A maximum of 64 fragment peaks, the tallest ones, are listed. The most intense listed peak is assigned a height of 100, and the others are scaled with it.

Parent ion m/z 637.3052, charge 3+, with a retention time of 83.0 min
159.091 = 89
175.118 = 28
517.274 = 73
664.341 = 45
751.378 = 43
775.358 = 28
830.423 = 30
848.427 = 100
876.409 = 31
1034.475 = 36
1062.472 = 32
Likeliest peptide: DSTSLRDTWPSFAEAAR - 0.90
Modified residues: none
Molecular formula: C82H124N24O29
Monoisotopic mass: 1908.8966 Da
Explained intensity: 93%
Backbone bonds with an ion: 7 of 16
From protein: Glutamyl-tRNA(Gln) amidotransferase subunit A (gatA, A0AAD3X4W2)
Location: 237-253
Measured neutral mass: 1908.894 Da
Peak annotations:
- y1, 175.118
- y5, 517.274
- y6, 664.341
- y7, 751.378
- y8, 848.427
- b7, 775.358
- b8, 876.409
- b9, 1062.472
- y8-H2O, 830.423
- imm. W, 159.091

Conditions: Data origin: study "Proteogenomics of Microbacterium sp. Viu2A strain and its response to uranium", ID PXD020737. Sample species: Microbacterium sp. Conditions of this sample: strain: Viu2A. Digestion enzyme: trypsin. Instrument of acquisition: Q Exactive HF.